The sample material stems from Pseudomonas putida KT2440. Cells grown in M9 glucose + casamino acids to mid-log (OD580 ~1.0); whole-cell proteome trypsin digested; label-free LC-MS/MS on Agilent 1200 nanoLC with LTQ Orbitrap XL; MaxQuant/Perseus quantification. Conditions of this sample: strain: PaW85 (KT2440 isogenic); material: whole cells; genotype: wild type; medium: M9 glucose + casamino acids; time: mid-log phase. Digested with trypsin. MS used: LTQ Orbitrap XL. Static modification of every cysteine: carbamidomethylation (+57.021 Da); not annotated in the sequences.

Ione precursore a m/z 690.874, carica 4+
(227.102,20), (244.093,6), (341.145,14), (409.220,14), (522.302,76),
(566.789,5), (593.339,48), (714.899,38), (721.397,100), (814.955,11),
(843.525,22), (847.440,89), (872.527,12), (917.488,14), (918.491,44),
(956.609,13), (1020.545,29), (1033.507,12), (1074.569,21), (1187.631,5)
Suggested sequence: HGTLLAQPENASLGLALNLPQFKGDR
Confidence: 90%
Other candidates: -
PTMs: none
Chemical formula: C122H198N36O37
Monoisotopic mass: 2759.4719 Da
Explained intensity: 79%
Bond coverage: 8 of 25
Protein: Acyl-homoserine lactone acylase QuiP (quiP, Q88NU6)
Species: Pseudomonas putida
Stretches of unproven order: H1-L4, P8-A11, S12-L13, G14-L17, N18-L19, P20-R26
Annotation:
internal PE	227.10
internal EN	244.09
internal PEN	341.15
b4+	409.22
b5+	522.30
b11++	566.79
b6+	593.34
y13++	714.90
b7+	721.40
y15++	814.96
y7+	847.44
y19++	1020.55
y9+	1074.57